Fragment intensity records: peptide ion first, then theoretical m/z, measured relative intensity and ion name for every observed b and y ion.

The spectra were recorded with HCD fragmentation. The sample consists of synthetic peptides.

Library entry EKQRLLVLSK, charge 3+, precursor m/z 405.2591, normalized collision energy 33
BEGIN PEAKS
- '147.113','100' [y1]
- '234.145','84' [y2]
- '258.145','23' [b2]
- '328.198','4' [b5++]
- '347.229','33' [y3]
- '414.787','12' [y7++]
- '446.297','29' [y4]
- '478.816','21' [y8++]
- '534.332','10' [b9++]
- '542.864','15' [y9++]
- '559.381','6' [y5]
- '655.389','5' [b5]
- '768.473','9' [b6]
- '867.541','13' [b7]
END PEAKS

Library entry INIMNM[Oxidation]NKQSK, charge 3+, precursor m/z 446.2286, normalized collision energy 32
BEGIN PEAKS
- '147.113','70' [y1]
- '228.134','100' [b2]
- '234.145','44' [y2]
- '341.218','4' [b3]
- '362.203','16' [y3]
- '376.192','5' [y6++]
- '433.213','36' [y7++]
- '490.298','10' [y4]
- '498.734','82' [y8++]
- '552.270','4' [b9++]
- '555.276','37' [y9++]
- '595.786','6' [b10++]
- '604.341','14' [y5]
- '612.297','36' [y10++]
- '751.377','18' [y6]
- '865.420','46' [y7]
- '996.460','41' [y8]
END PEAKS

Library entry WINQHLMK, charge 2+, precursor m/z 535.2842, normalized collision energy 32
BEGIN PEAKS
- '147.113','43' [y1]
- '278.153','16' [y2]
- '300.171','5' [b2]
- '391.237','4' [y3]
- '442.245','7' [y7++]
- '528.296','15' [y4]
- '770.398','100' [y6]
- '792.415','5' [b6]
- '883.482','43' [y7]
- '923.456','6' [b7]
END PEAKS